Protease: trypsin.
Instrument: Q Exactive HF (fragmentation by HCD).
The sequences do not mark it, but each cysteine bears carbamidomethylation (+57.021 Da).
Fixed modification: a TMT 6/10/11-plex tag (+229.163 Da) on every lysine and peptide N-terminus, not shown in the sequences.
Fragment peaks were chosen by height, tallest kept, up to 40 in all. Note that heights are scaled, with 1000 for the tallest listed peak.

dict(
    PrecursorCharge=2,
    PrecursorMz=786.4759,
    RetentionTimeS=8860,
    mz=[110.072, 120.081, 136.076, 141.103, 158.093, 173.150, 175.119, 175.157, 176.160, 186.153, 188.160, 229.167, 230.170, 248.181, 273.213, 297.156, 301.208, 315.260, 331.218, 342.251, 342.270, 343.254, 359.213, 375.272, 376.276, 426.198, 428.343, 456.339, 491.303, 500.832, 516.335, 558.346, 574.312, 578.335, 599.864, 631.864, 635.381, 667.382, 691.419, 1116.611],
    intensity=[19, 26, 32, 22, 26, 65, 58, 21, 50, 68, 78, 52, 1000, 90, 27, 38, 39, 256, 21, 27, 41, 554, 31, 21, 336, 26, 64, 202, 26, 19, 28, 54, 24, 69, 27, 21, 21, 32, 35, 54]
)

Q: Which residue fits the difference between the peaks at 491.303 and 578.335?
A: For a gap of 87.032, the match is serine (S), with residue mass 87.032.

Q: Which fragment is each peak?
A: 230.170 = intact tag, 297.156 = PAQ internal, 315.260 = a_1, 343.254 = b_1, 376.276 = y_1, 426.198 = PAQE internal, 428.343 = a_2, 456.339 = b_2, 491.303 = y_2, 578.335 = y_3, 691.419 = y_4, 1116.611 = y_8

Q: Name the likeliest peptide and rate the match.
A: {"LLPAQELSDK": "99%"}